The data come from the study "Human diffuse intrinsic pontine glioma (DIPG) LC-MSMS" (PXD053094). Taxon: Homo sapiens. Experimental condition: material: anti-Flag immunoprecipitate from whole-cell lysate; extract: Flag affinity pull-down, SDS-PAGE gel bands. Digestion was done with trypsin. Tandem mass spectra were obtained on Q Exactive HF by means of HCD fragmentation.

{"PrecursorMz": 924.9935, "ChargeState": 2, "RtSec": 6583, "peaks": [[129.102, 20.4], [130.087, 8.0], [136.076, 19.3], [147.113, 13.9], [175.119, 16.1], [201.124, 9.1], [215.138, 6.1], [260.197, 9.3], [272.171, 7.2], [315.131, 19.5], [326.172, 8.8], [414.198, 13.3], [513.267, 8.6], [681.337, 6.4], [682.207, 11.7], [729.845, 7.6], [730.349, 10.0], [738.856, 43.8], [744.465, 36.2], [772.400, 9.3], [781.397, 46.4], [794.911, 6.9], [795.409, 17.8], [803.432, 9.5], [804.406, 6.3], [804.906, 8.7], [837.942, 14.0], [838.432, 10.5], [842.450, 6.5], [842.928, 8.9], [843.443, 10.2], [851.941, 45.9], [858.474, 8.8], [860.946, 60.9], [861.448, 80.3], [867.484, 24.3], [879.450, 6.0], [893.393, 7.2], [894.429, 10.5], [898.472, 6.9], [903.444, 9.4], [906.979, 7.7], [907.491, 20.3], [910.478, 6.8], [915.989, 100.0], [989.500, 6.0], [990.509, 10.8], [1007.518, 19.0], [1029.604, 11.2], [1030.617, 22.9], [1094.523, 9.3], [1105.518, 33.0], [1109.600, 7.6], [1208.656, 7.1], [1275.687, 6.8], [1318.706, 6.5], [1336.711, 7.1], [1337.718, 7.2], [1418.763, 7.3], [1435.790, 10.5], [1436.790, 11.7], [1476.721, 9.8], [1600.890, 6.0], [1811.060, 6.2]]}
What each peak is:
- 129.102: y1-H2O
- 130.087: y1-NH3
- 147.113: y1
- 260.197: y2
- 315.131: b3
- 414.198: b4
- 513.267: b5
- 744.465: y7
- 858.474: y16-H2O^2
- 867.484: y16^2
- 915.989: p-H2O^2
- 1105.518: b10
- 1109.600: y10
- 1208.656: y11
- 1318.706: y12-H2O
- 1336.711: y12
- 1337.718: y12+i
- 1418.763: y13-NH3
- 1435.790: y13
- 1436.790: y13+i
- 1476.721: b14
Call: DAQVVQVVLDGLSNILK and a calcium ion in place of two protons (+37.947 Da), position not fixed by the fragments
P(correct): 0.90
From protein: Importin subunit alpha-3 (KPNA4, O00629)
Position in protein: 424-440
Organism: Homo sapiens
Observed mass: 1847.972 Da